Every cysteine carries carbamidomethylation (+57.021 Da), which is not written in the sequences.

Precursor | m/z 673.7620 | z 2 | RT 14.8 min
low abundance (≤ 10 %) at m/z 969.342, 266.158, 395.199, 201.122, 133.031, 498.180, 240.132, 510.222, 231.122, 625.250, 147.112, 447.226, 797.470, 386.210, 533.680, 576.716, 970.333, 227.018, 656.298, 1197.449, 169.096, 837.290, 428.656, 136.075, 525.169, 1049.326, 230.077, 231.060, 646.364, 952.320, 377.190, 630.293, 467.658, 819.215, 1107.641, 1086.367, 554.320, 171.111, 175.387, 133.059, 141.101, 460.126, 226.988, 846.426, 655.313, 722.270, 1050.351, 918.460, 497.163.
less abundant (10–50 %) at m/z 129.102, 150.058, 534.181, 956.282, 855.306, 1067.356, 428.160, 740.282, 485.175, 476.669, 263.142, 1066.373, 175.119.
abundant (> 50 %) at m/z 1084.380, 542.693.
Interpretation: KHEDDDDNDIM
Confidence: 99%
Modifications: none
Molecular formula: C52H79N15O25S
Theoretical neutral mass: 1345.5092 Da
Matched intensity: 63%
Bond coverage: 9 of 10
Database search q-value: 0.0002
From protein: Transcription initiation factor TFIID subunit 9B (TAF9B, Q9HBM6)
Location: 241-251
Species: Homo sapiens
Observed mass: 1345.509 Da
Stretches of unproven order: K1-H2
Ion assignments: 150.058 -> y1+ | 230.077 -> internal DN | 231.060 -> internal DD | 263.142 -> y2+ | 266.158 -> b2+ | 377.190 -> b3-H2O+ | 395.199 -> b3+ | 428.160 -> b7++ | 460.126 -> internal DDDN | 476.669 -> b8-NH3++ | 485.175 -> b8++ | 497.163 -> internal HEDD | 510.222 -> b4+ | 533.680 -> b9-H2O++ | 534.181 -> b9-NH3++ | 542.693 -> b9++ | 625.250 -> b5+ | 722.270 -> y6+ | 740.282 -> b6+ | 837.290 -> y7+ | 855.306 -> b7+ | 952.320 -> y8+ | 969.342 -> b8+ | 1066.373 -> b9-H2O+ | 1067.356 -> b9-NH3+ | 1084.380 -> b9+ | 1197.449 -> b10+

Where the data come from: Sample source (organism): Homo sapiens. Digest: trypsin. Fragmentation was carried out by HCD, with Orbitrap Exploris 480 as the instrument.